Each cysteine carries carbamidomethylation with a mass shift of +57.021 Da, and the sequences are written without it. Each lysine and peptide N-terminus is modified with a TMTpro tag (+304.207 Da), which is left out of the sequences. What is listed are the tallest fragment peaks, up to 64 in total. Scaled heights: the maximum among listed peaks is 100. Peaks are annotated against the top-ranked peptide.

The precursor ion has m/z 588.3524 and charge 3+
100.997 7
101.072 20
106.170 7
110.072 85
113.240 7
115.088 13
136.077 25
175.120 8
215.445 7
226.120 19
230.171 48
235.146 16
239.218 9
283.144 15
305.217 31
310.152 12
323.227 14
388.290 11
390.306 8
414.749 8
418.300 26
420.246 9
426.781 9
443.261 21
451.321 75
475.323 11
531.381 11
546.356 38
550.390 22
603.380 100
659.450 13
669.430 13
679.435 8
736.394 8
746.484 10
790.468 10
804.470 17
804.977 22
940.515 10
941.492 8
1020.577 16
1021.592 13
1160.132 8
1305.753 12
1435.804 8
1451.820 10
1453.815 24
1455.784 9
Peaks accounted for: 451.321 = y1 +K, 550.390 = y2 +V, 679.435 = y3 +E, 418.300 = b1 +L, 475.323 = b2 +G, 546.356 = b3 +A, 603.380 = b4 +G, 790.468 = y4-NH3, 390.306 = a1, 226.120 = int. AGP, 101.072 = imm Q, 305.217 = whole tag
Candidate: LGAGPQGAQEVK (confident)
Formula: C65[13C]14H133N17[15N]4O23
Precursor error: +6.8 ppm
Cleavages seen: 7 of 11
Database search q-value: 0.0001
Protein: Ribosomal protein S6 kinase alpha-4 (Rps6ka4, Q9Z2B9)
Measured neutral mass: 1762.035 Da

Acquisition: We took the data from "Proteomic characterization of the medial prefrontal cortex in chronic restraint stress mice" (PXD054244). Source species: Mus musculus. Conditions of this sample: material: medial prefrontal cortex. Proteins were digested with trypsin. The mass spectrometer was Orbitrap Fusion Lumos.